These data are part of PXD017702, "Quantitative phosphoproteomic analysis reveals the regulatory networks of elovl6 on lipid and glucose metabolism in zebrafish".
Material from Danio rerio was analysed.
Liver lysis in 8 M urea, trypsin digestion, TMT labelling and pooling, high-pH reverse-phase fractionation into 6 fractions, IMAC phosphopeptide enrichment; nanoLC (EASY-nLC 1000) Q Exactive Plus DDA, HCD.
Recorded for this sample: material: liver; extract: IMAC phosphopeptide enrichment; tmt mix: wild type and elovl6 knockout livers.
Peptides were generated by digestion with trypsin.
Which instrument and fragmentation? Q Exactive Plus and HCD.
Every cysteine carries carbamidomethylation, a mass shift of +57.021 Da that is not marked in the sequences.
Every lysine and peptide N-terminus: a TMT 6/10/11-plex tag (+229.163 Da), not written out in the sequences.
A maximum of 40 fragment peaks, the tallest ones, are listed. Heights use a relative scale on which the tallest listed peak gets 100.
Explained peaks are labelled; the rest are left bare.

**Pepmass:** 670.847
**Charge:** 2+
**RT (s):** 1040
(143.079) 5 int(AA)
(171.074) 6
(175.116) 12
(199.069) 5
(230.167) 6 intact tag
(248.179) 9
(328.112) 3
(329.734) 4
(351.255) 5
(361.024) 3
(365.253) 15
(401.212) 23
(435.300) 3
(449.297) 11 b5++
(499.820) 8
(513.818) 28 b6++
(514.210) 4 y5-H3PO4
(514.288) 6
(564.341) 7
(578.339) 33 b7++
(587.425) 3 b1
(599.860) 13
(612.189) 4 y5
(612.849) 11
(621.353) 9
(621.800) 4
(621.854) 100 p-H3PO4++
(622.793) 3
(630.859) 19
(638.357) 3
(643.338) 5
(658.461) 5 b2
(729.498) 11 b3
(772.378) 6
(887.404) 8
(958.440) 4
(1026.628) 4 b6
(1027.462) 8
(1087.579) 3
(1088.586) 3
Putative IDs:
- KAAPAEES[Phospho], very high
Modified residues: phosphorylation on S8
Elemental formula: C49[13C]8H96N11[15N]2O21P
Share of listed intensity explained: 50%
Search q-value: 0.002
Protein's organism: Danio rerio
Observed mass: 1339.679 Da
Cleavage: one end was not made by the enzyme